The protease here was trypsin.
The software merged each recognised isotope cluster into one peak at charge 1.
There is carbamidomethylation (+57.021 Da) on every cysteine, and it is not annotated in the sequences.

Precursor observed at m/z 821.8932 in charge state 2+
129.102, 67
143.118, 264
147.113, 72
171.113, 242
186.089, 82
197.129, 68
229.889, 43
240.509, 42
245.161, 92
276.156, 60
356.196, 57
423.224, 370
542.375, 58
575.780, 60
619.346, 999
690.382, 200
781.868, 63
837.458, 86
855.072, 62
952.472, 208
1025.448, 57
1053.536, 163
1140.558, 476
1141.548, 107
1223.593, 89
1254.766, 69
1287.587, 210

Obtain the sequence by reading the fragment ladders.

The precursor at m/z 821.8932 with charge 2+ has a neutral mass of 1641.772 Da.

y fragments, read from the C-terminus, starting with one water and one proton (19.018):
y1 147.113: +128.095 = K
y2 276.156: +129.043 = E
y3 423.224: +147.068 = F
y5 619.346: +196.122 = maybe P + V; order not shown
y6 690.382: +71.036 = A
y7 837.458: +147.076 = F
y8 952.472: +115.014 = D
y9 1053.536: +101.064 = T
y10 1140.558: +87.022 = S
y11 1287.587: +147.029 = M(+15.99)
Interval from the last y ion to the full peptide (MH+): 355.19 = a gap that this step does not resolve

b ions in order from the N-terminus, measured from a proton (1.007):
b2 171.113: +170.106 = maybe A + V, or G + L/I; order not shown
b4 356.196: +185.083 = maybe A + N, or G + Q; order not shown

Sequence with mass gaps: [170.106 Da][185.083 Da]M[+15.9949]STDFA[196.122 Da]FEK.

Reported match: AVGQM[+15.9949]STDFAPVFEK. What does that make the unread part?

The gap of 170.106 is AV, calculated 170.106.
The gap of 185.083 is GQ, calculated 185.080.
The gap of 196.122 is PV, calculated 196.121.
Total: 1641.771 Da calculated, 1641.772 Da from the precursor.

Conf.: 0.99
Peak assignments:
- y1-H2O, 129.10
- a2, 143.12
- y1, 147.11
- b2, 171.11
- internal GQ, 186.09
- internal PV, 197.13
- y2, 276.16
- b4, 356.20
- y3, 423.22
- y5, 619.35
- y6, 690.38
- y7, 837.46
- y8, 952.47
- y9, 1053.54
- y10, 1140.56
- y11-CH4SO, 1223.59
- y11, 1287.59